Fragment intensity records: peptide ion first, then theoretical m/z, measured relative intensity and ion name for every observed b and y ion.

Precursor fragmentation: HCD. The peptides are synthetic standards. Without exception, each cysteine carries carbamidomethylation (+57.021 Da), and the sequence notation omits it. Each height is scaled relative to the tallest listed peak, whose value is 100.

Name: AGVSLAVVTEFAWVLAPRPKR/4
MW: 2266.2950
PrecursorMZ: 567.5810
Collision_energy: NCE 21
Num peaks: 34
129.066 6 b(2)
175.119 5 y(1)
228.134 19 b(3)
315.166 9 b(4)
327.214 7 y(5) 2+
362.732 30 y(6) 2+
374.901 6 y(9) 3+
398.580 6 y(10) 3+
419.275 16 y(7) 2+
428.250 12 b(5)
447.603 6 y(11) 3+
468.809 22 y(8) 2+
499.287 22 b(6)
524.300 34 y(13) 3+
557.323 18 y(14) 3+
561.848 85 y(9) 2+
590.346 16 y(15) 3+
597.367 63 y(10) 2+
598.356 50 b(7)
614.025 14 y(16) 3+
651.719 10 y(17) 3+
670.901 86 y(11) 2+
680.730 34 y(18) 3+
697.424 13 b(8)
698.402 5 b(20) 3+
713.753 4 y(19) 3+
735.422 55 y(12) 2+
785.946 100 y(13) 2+
798.472 5 b(9)
835.480 49 y(14) 2+
885.015 11 y(15) 2+
920.533 9 y(16) 2+
927.515 10 b(10)
1074.583 5 b(11)

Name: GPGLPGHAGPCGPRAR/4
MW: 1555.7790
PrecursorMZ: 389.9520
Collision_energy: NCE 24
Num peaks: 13
155.081 11 b(2)
175.119 7 y(1)
212.103 4 b(3)
360.182 12 y(10) 3+
379.189 5 y(11) 3+
411.540 100 y(12) 3+
435.722 10 y(8) 2+
449.235 4 y(13) 3+
468.242 58 y(14) 3+
471.240 18 y(9) 2+
539.770 4 y(10) 2+
568.281 6 y(11) 2+
616.807 17 y(12) 2+

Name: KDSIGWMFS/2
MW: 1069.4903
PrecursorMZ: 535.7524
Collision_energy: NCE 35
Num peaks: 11
106.050 38 y(1)
244.129 19 b(2)
253.118 85 y(2)
331.161 5 b(3)
344.177 6 b(6) 2+
384.159 5 y(3)
444.245 13 b(4)
501.267 13 b(5)
687.346 70 b(6)
818.387 100 b(7)
965.455 10 b(8)

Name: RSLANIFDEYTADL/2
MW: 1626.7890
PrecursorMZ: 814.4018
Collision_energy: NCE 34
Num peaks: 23
132.102 18 y(1)
244.140 2 b(2)
247.129 45 y(2)
318.166 4 y(3)
357.224 6 b(3)
401.732 4 b(7) 2+
419.214 5 y(4)
428.262 13 b(4)
459.246 8 b(8) 2+
523.767 7 b(9) 2+
542.305 36 b(5)
582.277 3 y(5)
605.299 1 b(10) 2+
655.389 67 b(6)
655.822 12 b(11) 2+
691.341 1 b(12) 2+
802.457 45 b(7)
917.484 80 b(8)
1046.526 100 b(9)
1209.590 28 b(10)
1310.638 10 b(11)
1381.675 7 b(12)
1496.702 11 b(13)

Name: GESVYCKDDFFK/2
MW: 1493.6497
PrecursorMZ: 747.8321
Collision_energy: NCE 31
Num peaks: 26
147.113 39 y(1)
187.071 48 b(2)
274.103 64 b(3)
294.181 35 y(2)
373.172 13 b(4)
441.250 30 y(3)
480.218 10 y(7) 2+
527.711 1 b(9) 2+
536.235 4 b(5)
556.277 23 y(4)
561.750 42 y(8) 2+
611.284 19 y(9) 2+
654.800 49 y(10) 2+
671.304 25 y(5)
696.266 2 b(6)
719.321 5 y(11) 2+
799.398 30 y(6)
824.361 1 b(7)
939.388 8 b(8)
959.429 57 y(7)
1054.415 20 b(9)
1122.492 100 y(8)
1201.483 14 b(10)
1221.561 12 y(9)
1308.593 15 y(10)
1348.551 5 b(11)

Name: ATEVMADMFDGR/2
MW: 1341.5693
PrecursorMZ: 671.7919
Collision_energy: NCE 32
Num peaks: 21
173.092 21 b(2)
175.119 4 y(1)
232.140 51 y(2)
302.135 42 b(3)
347.167 9 y(3)
401.203 20 b(4)
406.174 1 y(7) 2+
471.694 2 y(8) 2+
494.236 13 y(4)
521.228 1 y(9) 2+
532.244 3 b(5)
603.281 1 b(6)
625.276 45 y(5)
718.308 1 b(7)
740.303 41 y(6)
811.340 74 y(7)
849.348 1 b(8)
942.381 100 y(8)
1041.449 34 y(9)
1170.492 14 y(10)
1271.539 1 y(11)